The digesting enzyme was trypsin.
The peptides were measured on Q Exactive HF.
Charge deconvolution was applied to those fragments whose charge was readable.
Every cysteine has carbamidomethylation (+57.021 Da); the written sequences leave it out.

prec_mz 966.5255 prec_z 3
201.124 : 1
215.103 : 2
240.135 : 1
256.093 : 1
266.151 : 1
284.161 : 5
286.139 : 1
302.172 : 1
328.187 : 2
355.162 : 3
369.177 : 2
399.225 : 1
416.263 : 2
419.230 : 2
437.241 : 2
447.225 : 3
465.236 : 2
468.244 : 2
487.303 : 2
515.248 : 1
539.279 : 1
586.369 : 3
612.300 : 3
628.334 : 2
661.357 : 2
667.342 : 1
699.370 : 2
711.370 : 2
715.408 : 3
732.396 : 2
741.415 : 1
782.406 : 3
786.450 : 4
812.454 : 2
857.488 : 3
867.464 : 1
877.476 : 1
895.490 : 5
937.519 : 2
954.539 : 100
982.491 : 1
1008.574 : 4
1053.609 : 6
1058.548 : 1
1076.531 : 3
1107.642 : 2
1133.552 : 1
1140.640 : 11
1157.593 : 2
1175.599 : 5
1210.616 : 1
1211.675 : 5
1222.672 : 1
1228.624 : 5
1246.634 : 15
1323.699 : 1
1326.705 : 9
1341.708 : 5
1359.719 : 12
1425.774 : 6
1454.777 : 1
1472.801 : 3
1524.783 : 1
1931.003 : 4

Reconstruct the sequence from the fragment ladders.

At charge 3+, a precursor m/z of 966.5255 gives a neutral mass of 2896.555 Da.

y series, read from the C-terminus, beginning at water plus a proton (19.018):
y 416.263: +397.245 = an unresolved gap
y 487.303: +71.040 = A
y 586.369: +99.066 = V
y 715.408: +129.039 = E
y 786.450: +71.042 = A
y 857.488: +71.038 = A
y 954.539: +97.051 = P
y 1053.609: +99.070 = V
y 1140.640: +87.031 = S
y 1211.675: +71.035 = A
y 1326.705: +115.030 = D
y 1425.774: +99.069 = V
Step from the last y ion to MH+: 1471.79 = an unresolved gap

b series, reading in from the N-terminus, initial value a proton (1.007):
b2 201.124: +200.117 = a gap (could be L/I + S, or T + V, in either order)
b3 302.172: +101.048 = T
b4 465.236: +163.064 = Y
b6 661.357: +196.121 = a gap (could be P + V, in either order)
b7 732.396: +71.039 = A
b 1076.531: +344.135 = an unresolved gap
b 1175.599: +99.068 = V
b 1246.634: +71.035 = A
b 1359.719: +113.085 = L/I
b 1472.801: +113.082 = L/I

The steps fix [200.117 Da]TY[196.121 Da]A[344.135 Da]VALLVDASVPAAEVA[397.245 Da], where a mass stands for residues that they leave open. Leu and Ile weigh the same, so both are written L.

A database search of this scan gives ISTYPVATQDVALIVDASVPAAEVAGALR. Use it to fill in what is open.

200.117 Da is IS, whose residues add up to 200.116.
196.121 Da is PV, whose residues add up to 196.121.
344.135 Da is TQD, whose residues add up to 344.133.
397.245 Da is GALR, whose residues add up to 397.244.
Peptide mass: 2896.555 Da (calculated).

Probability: 0.99
Peak annotations:
  201.12 b2
  215.10 int(DV)
  240.14 int(PAA)
  284.16 b3-H2O
  286.14 int(DVA)
  302.17 b3
  328.19 int(IVD)
  369.18 int(PAAE)
  399.23 int(DVAL)
  416.26 y4
  437.24 a4
  447.23 b4-H2O
  465.24 b4
  468.24 int(PAAEV)
  487.30 y5
  586.37 y6
  612.30 int(PVATQD)
  661.36 b6
  715.41 y7
  732.40 b7
  786.45 y8
  857.49 y9
  937.52 y10-NH3
  954.54 y10
  1053.61 y11
  1076.53 b10
  1140.64 y12
  1157.59 b11-H2O
  1175.60 b11
  1211.68 y13
  1228.62 b12-H2O
  1246.63 b12
  1326.71 y14
  1341.71 b13-H2O
  1359.72 b13
  1425.77 y15
  1472.80 b14